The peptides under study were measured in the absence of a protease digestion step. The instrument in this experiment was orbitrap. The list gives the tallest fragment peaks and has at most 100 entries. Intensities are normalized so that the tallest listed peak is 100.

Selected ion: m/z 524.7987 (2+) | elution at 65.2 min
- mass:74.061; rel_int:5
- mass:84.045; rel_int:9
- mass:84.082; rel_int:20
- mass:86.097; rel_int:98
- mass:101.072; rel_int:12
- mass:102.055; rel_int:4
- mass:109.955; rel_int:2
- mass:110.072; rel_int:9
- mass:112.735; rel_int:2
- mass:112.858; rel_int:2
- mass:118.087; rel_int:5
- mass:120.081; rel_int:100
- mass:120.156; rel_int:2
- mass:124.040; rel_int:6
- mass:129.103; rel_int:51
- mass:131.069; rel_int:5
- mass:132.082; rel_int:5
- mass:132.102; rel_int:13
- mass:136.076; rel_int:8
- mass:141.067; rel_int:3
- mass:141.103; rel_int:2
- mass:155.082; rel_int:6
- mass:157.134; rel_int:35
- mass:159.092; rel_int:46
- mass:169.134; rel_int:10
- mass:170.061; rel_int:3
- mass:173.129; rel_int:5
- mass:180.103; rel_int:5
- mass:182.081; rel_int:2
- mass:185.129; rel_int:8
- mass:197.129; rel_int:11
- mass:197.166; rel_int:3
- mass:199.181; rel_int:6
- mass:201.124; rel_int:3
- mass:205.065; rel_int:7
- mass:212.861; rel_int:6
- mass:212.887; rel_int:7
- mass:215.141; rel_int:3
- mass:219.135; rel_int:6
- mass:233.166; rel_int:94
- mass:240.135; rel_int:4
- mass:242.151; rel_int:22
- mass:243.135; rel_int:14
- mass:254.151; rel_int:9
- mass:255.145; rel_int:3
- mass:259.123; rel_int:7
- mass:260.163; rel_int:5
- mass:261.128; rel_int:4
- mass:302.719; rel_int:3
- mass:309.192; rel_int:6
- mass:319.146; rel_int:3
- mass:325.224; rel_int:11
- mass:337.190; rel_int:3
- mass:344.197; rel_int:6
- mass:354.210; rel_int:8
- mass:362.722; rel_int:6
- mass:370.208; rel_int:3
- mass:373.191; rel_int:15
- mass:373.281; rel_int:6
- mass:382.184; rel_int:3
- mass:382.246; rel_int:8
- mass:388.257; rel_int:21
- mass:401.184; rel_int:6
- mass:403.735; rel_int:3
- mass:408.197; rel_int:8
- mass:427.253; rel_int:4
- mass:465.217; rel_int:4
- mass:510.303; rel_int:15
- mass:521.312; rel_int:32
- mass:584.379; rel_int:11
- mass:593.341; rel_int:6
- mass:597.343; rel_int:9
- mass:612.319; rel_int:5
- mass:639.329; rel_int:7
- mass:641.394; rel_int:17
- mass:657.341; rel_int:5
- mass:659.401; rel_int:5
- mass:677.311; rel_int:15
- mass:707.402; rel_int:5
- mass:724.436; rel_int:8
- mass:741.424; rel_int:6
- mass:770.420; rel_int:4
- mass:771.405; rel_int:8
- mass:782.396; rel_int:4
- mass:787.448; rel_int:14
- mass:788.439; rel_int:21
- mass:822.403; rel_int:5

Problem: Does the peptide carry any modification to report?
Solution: Yes. Reportable: oxidation on M3.

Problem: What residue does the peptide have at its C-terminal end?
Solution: The residue is leucine or isoleucine (L/I).

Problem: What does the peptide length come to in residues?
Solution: 9 residues long.

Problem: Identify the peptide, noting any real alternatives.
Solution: FLM(ox)GPVKQL
Conf.: 0.99

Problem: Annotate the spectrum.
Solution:
imm(Q-17) 84.045
imm(K-17) 84.082
imm(L/I) 86.097
imm(Q) 101.072
imm(F) 120.081
y1 132.102
internal-GP 155.082
internal-PV-28 169.134
internal-PV 197.129
internal-M(ox)G 205.065
a2 233.166
y2-18 242.151
y2-17 243.135
internal-GPV 254.151
y2 260.163
internal-LM(ox) 261.128
internal-PVK 325.224
b3-64 344.197
internal-GPVK 382.246
y3 388.257
internal-M(ox)GPV 401.184
b3 408.197
b4 465.217
y5 584.379
b6-64 597.343
y6 641.394
y7-64 724.436
y7-17 771.405
y7 788.439

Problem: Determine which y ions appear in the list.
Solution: y1, y2, y3, y5, y6 and y7.